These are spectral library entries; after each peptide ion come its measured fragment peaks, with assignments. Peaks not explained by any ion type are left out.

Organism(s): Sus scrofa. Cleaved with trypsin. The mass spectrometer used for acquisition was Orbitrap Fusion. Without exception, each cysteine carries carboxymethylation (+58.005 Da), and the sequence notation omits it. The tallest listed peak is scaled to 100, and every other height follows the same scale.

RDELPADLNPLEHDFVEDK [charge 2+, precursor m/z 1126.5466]
{272.134, 10%} <b2>
{401.177, 18%} <b3>
{490.253, 9%} <y4>
{514.259, 13%} <b4>
{637.318, 43%} <y5>
{682.359, 13%} <b6>
{752.345, 16%} <y6>
{797.379, 97%} <b7>
{808.387, 40%} <b14^2>
{881.917, 29%} <b15^2>
{882.426, 37%} <b15^2 13C>
{889.404, 50%} <y7>
{910.454, 16%} <b8>
{931.460, 29%} <b16^2>
{995.980, 31%} <b17^2>
{996.481, 49%} <b17^2 13C>
{1024.505, 67%} <b9>
{1053.491, 80%} <b18^2>
{1117.540, 63%} <p-H2O^2>
{1118.042, 100%} <p-NH3^2>
{1228.585, 34%} <y10>
{1363.688, 49%} <b12>
{1455.716, 45%} <y12>
{1615.768, 40%} <b14>
Estimated confidence: 99%